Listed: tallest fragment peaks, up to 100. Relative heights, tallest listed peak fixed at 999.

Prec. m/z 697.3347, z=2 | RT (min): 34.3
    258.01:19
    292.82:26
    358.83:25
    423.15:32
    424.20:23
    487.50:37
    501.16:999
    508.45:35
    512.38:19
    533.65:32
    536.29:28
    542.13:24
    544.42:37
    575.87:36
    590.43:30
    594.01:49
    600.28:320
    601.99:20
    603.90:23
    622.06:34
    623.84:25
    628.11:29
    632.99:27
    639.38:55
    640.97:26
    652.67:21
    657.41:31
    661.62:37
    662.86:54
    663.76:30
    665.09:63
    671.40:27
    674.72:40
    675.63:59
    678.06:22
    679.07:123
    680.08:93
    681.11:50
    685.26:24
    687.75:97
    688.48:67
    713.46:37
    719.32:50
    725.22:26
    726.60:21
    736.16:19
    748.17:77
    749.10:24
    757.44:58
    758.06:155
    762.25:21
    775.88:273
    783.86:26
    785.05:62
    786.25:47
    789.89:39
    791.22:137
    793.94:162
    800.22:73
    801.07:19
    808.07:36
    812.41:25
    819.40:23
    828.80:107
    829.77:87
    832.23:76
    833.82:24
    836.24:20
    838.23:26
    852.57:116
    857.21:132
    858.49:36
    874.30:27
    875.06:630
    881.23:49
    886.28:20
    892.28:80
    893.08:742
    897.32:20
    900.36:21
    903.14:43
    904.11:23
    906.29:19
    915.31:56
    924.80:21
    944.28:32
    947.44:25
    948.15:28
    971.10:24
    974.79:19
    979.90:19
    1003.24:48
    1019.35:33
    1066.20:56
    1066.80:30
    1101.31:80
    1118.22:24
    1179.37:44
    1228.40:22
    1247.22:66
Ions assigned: b2 (292.82) | y4 (501.16) | b4 (594.01) | y5 (600.28) | b6 (793.94) | y7 (800.22) | y7 iso1 (801.07) | b7-H2O (875.06) | b7 (893.08) | y8-H2O (897.32) | y8 (915.31) | y9 (1101.31)
Match: EYWDSIVPEQK
How sure: 0.99
Other contenders: none
Elemental formula: C64H92N14O21; Calculated monoisotopic mass: 1392.6561 Da; Precursor error: -0.9 ppm; Explained intensity: 44%; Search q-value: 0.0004; Observed mass: 1392.655 Da

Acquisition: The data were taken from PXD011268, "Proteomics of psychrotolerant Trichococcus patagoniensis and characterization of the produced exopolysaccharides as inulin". The material is from Trichococcus patagoniensis. Sample details: strain: DSM 18806T; material: cells; treatment: growth at 30 °C; extract: French press lysate, in-gel tryptic digest; fraction: gel slice c. enzyme=trypsin. The instrument in this experiment was LTQ Orbitrap; ions were fragmented by CID. The fragment scans are low resolution (about ±0.5 m/z).